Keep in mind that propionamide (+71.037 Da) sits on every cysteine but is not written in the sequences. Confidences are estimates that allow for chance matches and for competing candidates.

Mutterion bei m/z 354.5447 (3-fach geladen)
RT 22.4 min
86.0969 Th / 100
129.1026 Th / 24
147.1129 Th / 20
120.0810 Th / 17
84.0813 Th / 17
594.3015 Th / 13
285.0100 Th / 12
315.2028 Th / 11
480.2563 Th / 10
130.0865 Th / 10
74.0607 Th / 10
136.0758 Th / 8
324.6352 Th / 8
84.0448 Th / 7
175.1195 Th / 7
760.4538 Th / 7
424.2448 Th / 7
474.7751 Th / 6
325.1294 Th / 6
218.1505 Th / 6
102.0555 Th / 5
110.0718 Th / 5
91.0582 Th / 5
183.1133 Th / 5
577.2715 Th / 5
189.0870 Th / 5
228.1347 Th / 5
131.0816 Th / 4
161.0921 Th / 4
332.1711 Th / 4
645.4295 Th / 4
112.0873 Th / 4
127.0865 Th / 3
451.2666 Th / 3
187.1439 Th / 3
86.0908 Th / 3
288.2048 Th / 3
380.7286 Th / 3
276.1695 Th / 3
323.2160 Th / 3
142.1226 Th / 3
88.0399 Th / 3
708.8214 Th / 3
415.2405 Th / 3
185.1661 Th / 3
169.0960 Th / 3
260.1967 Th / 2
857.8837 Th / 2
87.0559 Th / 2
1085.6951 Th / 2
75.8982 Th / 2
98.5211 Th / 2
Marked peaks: {"147.1129": "y1", "74.0607": "y1++", "218.1505": "y2", "645.4295": "y6", "323.2160": "y6++", "760.4538": "y7", "380.7286": "y7++", "424.2448": "y8++", "474.7751": "y9++", "129.1026": "y1-H2O", "130.0865": "y1-NH3", "415.2405": "y8-H2O++", "187.1439": "a2", "161.0921": "int(TS-CO)", "189.0870": "int(TS)", "315.2028": "int(SVK)", "84.0813": "imm. K-NH3", "86.0969": "imm. L/I", "88.0399": "imm. D"}
Best candidate: LTSDSVKLAK
Reliability: very strong, 99%
Elemental formula: C46H84N12O16 | Calculated monoisotopic mass: 1060.6128 Da | Mass error: -0.5 ppm | Share of listed intensity explained: 59% | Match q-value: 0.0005

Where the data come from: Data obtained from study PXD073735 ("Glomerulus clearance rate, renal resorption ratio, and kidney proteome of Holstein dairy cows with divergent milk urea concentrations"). The sample comes from Bos taurus. Experimental condition: strain: German Holstein; material: kidney cortex and medulla; medium: total mixed ration, 15% crude protein. Proteolysis was carried out with trypsin. The experiment used Q Exactive HF as its mass spectrometer.